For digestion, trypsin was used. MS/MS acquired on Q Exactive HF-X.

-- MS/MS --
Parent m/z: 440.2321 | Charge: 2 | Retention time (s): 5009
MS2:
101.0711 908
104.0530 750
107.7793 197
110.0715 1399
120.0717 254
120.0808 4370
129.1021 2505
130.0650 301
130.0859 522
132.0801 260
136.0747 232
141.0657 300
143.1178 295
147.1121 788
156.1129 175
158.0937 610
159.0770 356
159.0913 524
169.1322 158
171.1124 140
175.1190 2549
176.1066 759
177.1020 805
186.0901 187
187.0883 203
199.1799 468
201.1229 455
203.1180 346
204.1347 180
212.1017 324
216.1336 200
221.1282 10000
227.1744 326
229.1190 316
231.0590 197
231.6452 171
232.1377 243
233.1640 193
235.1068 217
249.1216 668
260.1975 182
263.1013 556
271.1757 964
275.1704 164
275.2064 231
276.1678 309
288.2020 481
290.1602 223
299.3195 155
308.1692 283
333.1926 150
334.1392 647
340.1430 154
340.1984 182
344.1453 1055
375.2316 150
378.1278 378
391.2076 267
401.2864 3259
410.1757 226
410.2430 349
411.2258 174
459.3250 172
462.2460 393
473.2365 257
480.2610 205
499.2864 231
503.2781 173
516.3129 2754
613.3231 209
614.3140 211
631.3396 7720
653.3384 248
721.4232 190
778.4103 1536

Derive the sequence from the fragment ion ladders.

Precursor m/z 440.2321, charge 2+, neutral mass 878.450 Da.

y ions read from the C-terminal end; the starting point is water plus a proton (19.018):
y1 175.1190: +156.1012 = R
y2 288.2020: +113.0830 = L/I
y3 401.2864: +113.0844 = L/I
y4 516.3129: +115.0265 = D
y5 631.3396: +115.0267 = D
y6 778.4103: +147.0707 = F
From the final y ion to the whole peptide (MH+): 101.05 = T

The peptide assignment is TFDDLIR, for which the calculated mass is 878.450 Da. The mass differences alone cannot distinguish L from I.

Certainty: very high, 99%
Explained peaks: 120.0808: Imm-F | 158.0937: y1-NH3 | 175.1190: y1 | 199.1799: int LI-CO | 201.1229: int DL-CO | 221.1282: a2 | 227.1744: int LI | 229.1190: int DL | 231.0590: int DD | 235.1068: int FD-CO | 249.1216: b2 | 263.1013: int FD | 271.1757: y2-NH3 | 288.2020: y2 | 344.1453: int DDL | 378.1278: int FDD | 401.2864: y3 | 499.2864: y4-NH3 | 516.3129: y4 | 613.3231: y5-H2O | 614.3140: y5-NH3 | 631.3396: y5 | 778.4103: y6